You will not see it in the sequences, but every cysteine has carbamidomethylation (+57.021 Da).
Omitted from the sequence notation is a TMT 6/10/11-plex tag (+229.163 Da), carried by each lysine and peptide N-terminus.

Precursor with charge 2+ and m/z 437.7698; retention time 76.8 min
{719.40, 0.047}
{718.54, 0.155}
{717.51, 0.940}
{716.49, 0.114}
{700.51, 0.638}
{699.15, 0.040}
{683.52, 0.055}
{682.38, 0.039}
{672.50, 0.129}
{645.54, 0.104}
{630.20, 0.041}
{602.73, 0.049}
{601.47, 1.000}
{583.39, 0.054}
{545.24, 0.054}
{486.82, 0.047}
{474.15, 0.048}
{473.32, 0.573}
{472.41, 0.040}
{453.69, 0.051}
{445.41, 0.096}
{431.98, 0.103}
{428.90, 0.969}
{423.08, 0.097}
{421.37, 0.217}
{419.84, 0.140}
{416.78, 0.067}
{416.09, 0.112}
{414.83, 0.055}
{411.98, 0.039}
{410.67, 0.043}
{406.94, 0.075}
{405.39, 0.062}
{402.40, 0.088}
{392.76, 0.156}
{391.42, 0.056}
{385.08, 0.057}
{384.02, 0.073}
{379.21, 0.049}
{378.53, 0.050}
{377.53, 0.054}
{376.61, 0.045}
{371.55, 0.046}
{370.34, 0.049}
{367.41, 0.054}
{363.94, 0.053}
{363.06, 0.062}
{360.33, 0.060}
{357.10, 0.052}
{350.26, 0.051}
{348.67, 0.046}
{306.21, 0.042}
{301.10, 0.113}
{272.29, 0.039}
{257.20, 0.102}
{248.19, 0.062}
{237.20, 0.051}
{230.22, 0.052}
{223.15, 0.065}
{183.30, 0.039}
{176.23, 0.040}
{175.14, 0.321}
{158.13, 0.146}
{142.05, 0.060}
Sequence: ATAGAVR (strong, 90%)
Modified residues: only the fixed ones; Chemical formula: C34[13C]4H68N11[15N]O11; Calculated monoisotopic mass: 873.5235 Da; Precursor mass error: +1.8 ppm; Intensity explained: 49%; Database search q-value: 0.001; From protein: Isoform 3 of Auxilin (Dnajc6, Q80TZ3-3)
Identified fragments:
601.47,b5
428.90,prec-H2O++
700.51,b6
473.32,y5 or b3
175.14,y1
158.13,y1-NH3
672.50,a6
257.20,y2-NH3
445.41,a3
402.40,b2 or y4
583.39,b5-H2O
682.38,b6-H2O

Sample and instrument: The sample was taken from Mus musculus. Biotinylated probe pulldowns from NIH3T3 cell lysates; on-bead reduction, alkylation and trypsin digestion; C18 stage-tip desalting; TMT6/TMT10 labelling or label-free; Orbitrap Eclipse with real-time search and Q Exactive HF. Sample details: strain: NIH3T3; material: cell lysate; extract: biotinylated 20(S)-hydroxycholesterol probe pulldown; method: TMT10plex labelling, real-time search. The peptides result from digestion with trypsin. The fragments were produced by CID. Fragment masses are of low resolution, good to about 0.5 m/z.